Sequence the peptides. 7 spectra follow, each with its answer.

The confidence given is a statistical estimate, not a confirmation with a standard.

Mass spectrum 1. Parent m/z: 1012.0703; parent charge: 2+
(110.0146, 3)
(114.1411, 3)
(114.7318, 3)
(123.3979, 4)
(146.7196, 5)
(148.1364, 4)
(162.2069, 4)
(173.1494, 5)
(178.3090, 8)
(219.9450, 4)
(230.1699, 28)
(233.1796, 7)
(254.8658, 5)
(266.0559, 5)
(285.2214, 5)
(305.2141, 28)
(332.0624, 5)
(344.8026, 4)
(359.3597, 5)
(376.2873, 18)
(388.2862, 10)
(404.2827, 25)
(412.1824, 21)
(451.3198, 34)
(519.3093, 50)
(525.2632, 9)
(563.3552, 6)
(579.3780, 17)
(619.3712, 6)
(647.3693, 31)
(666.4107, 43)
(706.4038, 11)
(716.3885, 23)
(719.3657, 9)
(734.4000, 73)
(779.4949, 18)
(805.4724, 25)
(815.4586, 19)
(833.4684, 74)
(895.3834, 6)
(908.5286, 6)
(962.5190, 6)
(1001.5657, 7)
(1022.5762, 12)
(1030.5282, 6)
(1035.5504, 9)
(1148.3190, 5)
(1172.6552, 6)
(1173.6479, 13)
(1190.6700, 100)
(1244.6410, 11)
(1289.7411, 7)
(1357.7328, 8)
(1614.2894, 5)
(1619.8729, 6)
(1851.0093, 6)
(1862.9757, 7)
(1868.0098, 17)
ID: (+304.21)-VDQSVPANEISQK(+304.21)
Confidence in the match: almost certain
Protein's organism: Mus musculus
Observed mass: 2022.126 Da
Explained peaks: 305.21 is whole tag; 376.29 is a1+; 404.28 is b1+; 412.18 is int PANE; 451.32 is y1+; 519.31 is b2+; 525.26 is int PANEI; 579.38 is y2+; 619.37 is a3+; 647.37 is b3+; 666.41 is y3+; 706.40 is a4+; 716.39 is b4-H2O+; 734.40 is b4+; 779.49 is y4+; 805.47 is a5+; 815.46 is b5-H2O+; 833.47 is b5+; 908.53 is y5+; 1001.57 is b7+; 1022.58 is y6+; 1172.66 is y8-H2O+; 1173.65 is y8-NH3+; 1190.67 is y8+; 1244.64 is b9+; 1289.74 is y9+; 1357.73 is b10+

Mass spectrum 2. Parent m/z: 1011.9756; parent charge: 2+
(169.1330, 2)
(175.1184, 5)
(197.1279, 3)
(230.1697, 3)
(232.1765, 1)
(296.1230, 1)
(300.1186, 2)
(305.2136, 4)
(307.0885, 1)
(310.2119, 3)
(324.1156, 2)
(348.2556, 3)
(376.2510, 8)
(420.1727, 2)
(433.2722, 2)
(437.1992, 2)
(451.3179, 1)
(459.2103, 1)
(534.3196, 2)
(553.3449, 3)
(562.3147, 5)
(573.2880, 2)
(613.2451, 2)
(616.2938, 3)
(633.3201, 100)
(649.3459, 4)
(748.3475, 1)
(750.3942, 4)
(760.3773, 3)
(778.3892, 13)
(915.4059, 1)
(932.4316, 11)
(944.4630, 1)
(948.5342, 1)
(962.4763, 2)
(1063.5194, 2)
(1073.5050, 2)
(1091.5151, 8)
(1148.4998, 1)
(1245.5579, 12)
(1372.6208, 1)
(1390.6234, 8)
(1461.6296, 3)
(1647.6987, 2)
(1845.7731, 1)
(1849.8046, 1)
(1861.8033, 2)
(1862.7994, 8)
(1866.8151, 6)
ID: [+304.2071]-AGESEPSEPSDPVLC[+45.9877]R
Confidence in the match: highly likely
Protein's organism: Mus musculus
Observed mass: 2021.937 Da
Explained peaks: 169.13 is int PV-CO; 175.12 is y1+; 197.13 is int PV; 300.12 is int PSD; 305.21 is whole tag; 307.09 is y2-NH3+; 310.21 is int PVL; 324.12 is y2+; 348.26 is a1+; 376.25 is b1+; 420.17 is y3-NH3+; 433.27 is b2+; 437.20 is y3+; 459.21 is int PVLC[+45.9877]; 534.32 is a3+; 562.31 is b3+; 613.25 is int PSEPSD; 616.29 is y5-NH3+; 633.32 is y5+; 649.35 is b4+; 748.35 is y6+; 750.39 is a5+; 760.38 is b5-H2O+; 778.39 is b5+; 915.41 is y8-NH3+; 932.43 is y8+; 944.46 is b7-H2O+; 962.48 is b7+; 1063.52 is a8+; 1073.51 is b8-H2O+; 1091.52 is b8+; 1148.50 is y10+; 1245.56 is y11+; 1372.62 is b11-H2O+; 1390.62 is b11+; 1461.63 is y13+; 1647.70 is y15+

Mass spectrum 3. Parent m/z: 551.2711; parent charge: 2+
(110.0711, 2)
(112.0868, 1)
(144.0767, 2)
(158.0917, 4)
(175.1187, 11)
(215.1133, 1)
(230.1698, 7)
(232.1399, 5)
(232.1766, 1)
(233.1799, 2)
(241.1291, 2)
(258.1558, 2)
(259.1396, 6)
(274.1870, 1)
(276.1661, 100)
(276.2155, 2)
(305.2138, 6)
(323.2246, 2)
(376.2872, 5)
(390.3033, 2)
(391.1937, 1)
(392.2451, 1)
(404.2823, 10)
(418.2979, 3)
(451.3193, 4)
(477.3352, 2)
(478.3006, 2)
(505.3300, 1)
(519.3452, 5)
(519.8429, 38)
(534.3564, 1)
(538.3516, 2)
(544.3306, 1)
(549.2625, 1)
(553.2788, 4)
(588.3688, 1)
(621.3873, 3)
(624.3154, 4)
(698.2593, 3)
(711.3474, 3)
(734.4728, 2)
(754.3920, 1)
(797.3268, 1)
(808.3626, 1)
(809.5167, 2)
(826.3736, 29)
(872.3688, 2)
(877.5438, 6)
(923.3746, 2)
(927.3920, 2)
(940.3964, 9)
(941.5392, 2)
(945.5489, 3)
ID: [+304.2071]-VC[+45.9877]ASDTR
Confidence in the match: highly likely
Protein's organism: Mus musculus
Observed mass: 1100.528 Da
Explained peaks: 112.09 is R-NH3 immonium; 158.09 is y1-NH3+; 175.12 is y1+; 258.16 is y2-H2O+; 259.14 is y2-NH3+; 276.17 is y2+; 305.21 is whole tag; 376.29 is a1+; 391.19 is y3+; 404.28 is b1+; 549.26 is y5+; 553.28 is b2+; 624.32 is b3+; 698.26 is y6+; 711.35 is b4+; 808.36 is b5-H2O+; 826.37 is b5+

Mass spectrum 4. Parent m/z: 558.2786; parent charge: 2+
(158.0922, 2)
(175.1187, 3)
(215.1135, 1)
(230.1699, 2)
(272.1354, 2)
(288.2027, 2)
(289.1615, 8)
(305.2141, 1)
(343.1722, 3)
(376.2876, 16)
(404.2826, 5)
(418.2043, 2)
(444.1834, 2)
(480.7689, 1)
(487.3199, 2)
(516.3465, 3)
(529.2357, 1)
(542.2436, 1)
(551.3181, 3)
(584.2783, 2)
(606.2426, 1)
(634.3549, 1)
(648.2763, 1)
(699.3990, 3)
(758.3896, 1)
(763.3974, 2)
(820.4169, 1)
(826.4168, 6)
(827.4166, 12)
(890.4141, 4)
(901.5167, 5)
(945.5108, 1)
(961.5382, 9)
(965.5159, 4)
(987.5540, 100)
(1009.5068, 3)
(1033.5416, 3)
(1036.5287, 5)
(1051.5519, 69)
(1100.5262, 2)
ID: (+304.21)-VM(+15.99)M(+15.99)EGGR
Confidence in the match: highly likely
Protein's organism: Mus musculus
Observed mass: 1114.543 Da
Explained peaks: 158.09 is y1-NH3+; 175.12 is y1+; 215.11 is y2-NH3+; 272.14 is y3-NH3+; 289.16 is y3+; 305.21 is whole tag; 376.29 is a1+; 404.28 is b1+; 418.20 is y4+; 487.32 is b2-CH4SO+; 551.32 is b2+; 634.35 is b3-CH4SO+; 648.28 is y6-CH4SO+; 763.40 is b4-CH4SO+; 820.42 is b5-CH4SO+

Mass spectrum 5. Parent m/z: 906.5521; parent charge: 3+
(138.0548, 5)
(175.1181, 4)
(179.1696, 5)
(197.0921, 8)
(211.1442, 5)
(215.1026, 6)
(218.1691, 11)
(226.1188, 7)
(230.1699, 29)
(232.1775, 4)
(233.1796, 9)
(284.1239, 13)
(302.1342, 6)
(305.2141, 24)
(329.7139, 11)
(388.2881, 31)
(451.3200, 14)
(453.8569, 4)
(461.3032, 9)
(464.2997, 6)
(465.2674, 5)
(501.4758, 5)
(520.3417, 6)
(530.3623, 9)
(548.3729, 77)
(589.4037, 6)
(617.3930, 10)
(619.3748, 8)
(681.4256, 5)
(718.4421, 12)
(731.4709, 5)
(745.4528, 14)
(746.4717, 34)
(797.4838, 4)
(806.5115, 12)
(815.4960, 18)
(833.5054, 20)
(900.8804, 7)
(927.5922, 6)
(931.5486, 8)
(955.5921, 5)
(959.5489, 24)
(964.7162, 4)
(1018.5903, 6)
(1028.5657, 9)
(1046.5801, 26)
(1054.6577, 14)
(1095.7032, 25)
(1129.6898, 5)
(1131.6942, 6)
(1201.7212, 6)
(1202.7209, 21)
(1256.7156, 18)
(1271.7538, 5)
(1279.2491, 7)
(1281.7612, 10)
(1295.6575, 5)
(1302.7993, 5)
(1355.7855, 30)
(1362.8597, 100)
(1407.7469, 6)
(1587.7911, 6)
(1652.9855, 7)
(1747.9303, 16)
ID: (+42.01)-ATSPQK(+304.21)SPLVPK(+304.21)SPTPK(+304.21)
Confidence in the match: almost certain
Protein's organism: Mus musculus
Observed mass: 2716.634 Da
Explained peaks: 197.09 is b2-H2O+; 211.14 is int PL; 215.10 is b2+; 226.12 is int PQ; 284.12 is b3-H2O+; 302.13 is b3+; 305.21 is whole tag; 451.32 is y1+; 520.34 is int K(+304.21)S; 530.36 is y2-H2O+; 548.37 is y2+; 617.39 is int K(+304.21)SP; 718.44 is int K(+304.21)SPT; 731.47 is y8++; 745.45 is int SPQK(+304.21); 746.47 is y4+; 815.50 is y5-H2O+; 833.51 is y5+; 900.88 is prec-NH3+++; 931.55 is a6+; 955.59 is int PQK(+304.21)SPL; 959.55 is b6+; 1018.59 is a7+; 1028.57 is b7-H2O+; 1046.58 is b7+; 1256.72 is b9+; 1302.80 is y16++; 1355.79 is b10+; 1362.86 is y7+

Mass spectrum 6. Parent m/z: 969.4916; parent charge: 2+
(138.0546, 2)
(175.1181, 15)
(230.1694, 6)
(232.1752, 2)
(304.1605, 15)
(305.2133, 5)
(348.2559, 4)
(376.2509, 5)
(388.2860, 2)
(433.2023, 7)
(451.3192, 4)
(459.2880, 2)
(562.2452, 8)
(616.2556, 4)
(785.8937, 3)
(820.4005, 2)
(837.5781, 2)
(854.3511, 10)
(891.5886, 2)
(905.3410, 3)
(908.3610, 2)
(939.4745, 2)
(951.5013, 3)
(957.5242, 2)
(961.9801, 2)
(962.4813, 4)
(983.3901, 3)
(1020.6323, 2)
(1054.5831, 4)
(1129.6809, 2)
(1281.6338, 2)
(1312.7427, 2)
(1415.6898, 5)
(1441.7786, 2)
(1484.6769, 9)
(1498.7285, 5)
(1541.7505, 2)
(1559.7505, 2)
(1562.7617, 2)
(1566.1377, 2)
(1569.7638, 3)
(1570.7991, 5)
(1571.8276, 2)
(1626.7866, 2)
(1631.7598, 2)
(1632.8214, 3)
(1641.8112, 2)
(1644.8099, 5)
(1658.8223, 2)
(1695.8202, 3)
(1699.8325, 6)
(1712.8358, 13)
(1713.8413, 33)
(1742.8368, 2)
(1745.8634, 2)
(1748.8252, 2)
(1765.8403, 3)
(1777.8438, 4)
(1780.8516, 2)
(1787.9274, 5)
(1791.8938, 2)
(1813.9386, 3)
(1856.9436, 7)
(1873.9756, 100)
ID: (+304.21)-AM(+15.99)K(+304.21)EYEEEER
Confidence in the match: almost certain
Protein's organism: Mus musculus
Observed mass: 1936.969 Da
Explained peaks: 175.12 is y1+; 304.16 is y2+; 305.21 is whole tag; 348.26 is a1+; 376.25 is b1+; 433.20 is y3+; 459.29 is b2-CH4SO+; 562.25 is y4+; 854.35 is y6+; 891.59 is b3-CH4SO+; 983.39 is y7+; 1020.63 is b4-CH4SO+; 1312.74 is b6-CH4SO+; 1415.69 is y8+; 1441.78 is b7-CH4SO+; 1498.73 is y9-CH4SO+; 1745.86 is b9-H2O+

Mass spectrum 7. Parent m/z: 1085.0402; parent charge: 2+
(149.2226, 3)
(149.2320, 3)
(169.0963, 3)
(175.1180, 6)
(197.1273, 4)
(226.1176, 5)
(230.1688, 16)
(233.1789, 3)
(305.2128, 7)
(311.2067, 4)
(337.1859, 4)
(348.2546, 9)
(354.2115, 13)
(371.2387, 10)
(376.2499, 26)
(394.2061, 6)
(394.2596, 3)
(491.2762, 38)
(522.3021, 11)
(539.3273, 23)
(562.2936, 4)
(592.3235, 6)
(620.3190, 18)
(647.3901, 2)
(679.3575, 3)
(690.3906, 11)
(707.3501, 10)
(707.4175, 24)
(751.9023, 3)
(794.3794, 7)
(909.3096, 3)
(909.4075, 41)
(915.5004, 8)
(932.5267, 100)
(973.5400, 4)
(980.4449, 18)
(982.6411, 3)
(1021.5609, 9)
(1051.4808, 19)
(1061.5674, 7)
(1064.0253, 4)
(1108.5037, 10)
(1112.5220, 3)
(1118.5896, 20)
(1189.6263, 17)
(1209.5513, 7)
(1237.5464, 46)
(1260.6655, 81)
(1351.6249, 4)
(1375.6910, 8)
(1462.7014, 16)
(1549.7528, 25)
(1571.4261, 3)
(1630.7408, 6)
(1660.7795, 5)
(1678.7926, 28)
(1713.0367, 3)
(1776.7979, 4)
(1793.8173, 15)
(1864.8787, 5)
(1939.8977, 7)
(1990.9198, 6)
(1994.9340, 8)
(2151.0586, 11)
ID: (+304.21)-ADESSDAAGEPQPAPAPVR
Confidence in the match: almost certain
Protein's organism: Mus musculus
Observed mass: 2168.066 Da
Explained peaks: 169.10 is int PA; 175.12 is y1+; 197.13 is int PV; 226.12 is int PQ; 305.21 is whole tag; 337.19 is int PAPA; 348.25 is a1+; 354.21 is y3-NH3+; 371.24 is y3+; 376.25 is b1+; 394.21 is int PQPA; 491.28 is b2+; 522.30 is y5-NH3+; 539.33 is y5+; 562.29 is int PQPAPA; 592.32 is a3+; 620.32 is b3+; 679.36 is a4+; 690.39 is y7-NH3+; 707.35 is b4+; 707.42 is y7+; 794.38 is b5+; 909.41 is b6+; 915.50 is y9-NH3+; 932.53 is y9+; 980.44 is b7+; 1051.48 is b8+; 1061.57 is y10+; 1108.50 is b9+; 1118.59 is y11+; 1189.63 is y12+; 1209.55 is a10+; 1237.55 is b10+; 1260.67 is y13+; 1375.69 is y14+; 1549.75 is y16+; 1630.74 is b14+; 1660.78 is y17-H2O+; 1678.79 is y17+; 1776.80 is y18-NH3+; 1793.82 is y18+

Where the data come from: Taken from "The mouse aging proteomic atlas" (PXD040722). Biological source: Mus musculus. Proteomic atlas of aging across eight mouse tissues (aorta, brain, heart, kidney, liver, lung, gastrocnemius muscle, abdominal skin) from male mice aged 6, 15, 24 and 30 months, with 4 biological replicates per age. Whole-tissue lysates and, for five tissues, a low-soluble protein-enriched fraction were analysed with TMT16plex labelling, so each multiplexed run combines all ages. Protease for the digest: trypsin. Run on Orbitrap Fusion Lumos.